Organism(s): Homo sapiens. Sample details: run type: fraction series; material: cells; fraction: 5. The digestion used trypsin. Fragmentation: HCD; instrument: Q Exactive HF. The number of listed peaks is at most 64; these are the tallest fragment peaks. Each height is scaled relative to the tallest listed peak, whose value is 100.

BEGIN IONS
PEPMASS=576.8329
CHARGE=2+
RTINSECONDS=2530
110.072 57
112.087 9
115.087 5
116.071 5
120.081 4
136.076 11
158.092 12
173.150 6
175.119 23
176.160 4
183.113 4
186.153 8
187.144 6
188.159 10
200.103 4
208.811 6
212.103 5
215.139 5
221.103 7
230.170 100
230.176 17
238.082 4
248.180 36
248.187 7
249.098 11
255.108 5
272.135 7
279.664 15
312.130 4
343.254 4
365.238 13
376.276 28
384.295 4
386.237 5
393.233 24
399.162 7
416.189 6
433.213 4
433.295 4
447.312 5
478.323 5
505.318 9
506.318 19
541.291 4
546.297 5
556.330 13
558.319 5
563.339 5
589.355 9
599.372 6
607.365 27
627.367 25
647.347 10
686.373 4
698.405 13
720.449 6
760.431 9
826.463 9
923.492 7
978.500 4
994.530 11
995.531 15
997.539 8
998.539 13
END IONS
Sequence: [TMT6plex]-YITISGNR
Confidence in the match: confident
Elemental formula: C48[13C]4H86N13[15N]O15
Precursor mass error: +0.9 ppm
Intensity explained: 40%
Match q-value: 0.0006
From protein: Dystonin (DST, Q03001)
Protein's organism: Homo sapiens
Measured neutral mass: 1151.651 Da
Residues the ladder does not order: S5-N7
Marked peaks:
112.087 → imm. R-NH3
136.076 → imm. Y
158.092 → y1-NH3
175.119 → y1
230.170 → tag ion
272.135 → y2-NH3
365.238 → a1
393.233 → b1
416.189 → y4-NH3
433.213 → y4
478.323 → a2
506.318 → b2
546.297 → y5
589.355 → b3-H2O
607.365 → b3
647.347 → y6
720.449 → b4
760.431 → y7